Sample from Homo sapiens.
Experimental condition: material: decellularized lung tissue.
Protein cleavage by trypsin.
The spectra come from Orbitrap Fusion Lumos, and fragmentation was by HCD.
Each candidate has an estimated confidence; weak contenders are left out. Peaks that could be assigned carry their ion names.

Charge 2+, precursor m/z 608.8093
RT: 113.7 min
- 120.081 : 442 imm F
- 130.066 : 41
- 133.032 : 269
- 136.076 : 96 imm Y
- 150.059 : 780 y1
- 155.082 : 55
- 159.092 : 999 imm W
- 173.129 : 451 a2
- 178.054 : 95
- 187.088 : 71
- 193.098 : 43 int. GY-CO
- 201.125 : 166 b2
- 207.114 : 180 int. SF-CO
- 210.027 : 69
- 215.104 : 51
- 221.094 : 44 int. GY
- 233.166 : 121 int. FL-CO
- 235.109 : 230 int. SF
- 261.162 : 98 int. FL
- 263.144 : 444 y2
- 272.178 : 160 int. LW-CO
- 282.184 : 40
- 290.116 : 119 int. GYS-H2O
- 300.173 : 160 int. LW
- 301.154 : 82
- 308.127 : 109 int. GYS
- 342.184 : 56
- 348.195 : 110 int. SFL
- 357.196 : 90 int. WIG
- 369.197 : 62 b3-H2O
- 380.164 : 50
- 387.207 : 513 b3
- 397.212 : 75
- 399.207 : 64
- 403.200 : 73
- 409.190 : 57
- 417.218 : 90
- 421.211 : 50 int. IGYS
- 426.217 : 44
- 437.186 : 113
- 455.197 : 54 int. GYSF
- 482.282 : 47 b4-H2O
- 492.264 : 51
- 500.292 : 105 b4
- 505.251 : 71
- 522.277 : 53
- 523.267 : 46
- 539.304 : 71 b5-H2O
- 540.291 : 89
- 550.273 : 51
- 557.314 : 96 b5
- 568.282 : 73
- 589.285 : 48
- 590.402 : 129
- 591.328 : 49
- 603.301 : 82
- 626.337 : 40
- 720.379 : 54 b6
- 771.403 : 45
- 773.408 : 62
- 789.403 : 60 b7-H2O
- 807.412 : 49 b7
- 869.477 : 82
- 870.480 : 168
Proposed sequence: SLWIGYSFLM (near certain)
Mods: none; Calculated monoisotopic mass: 1215.5998 Da; Precursor error: +3.5 ppm; Cleavages seen: 8 of 9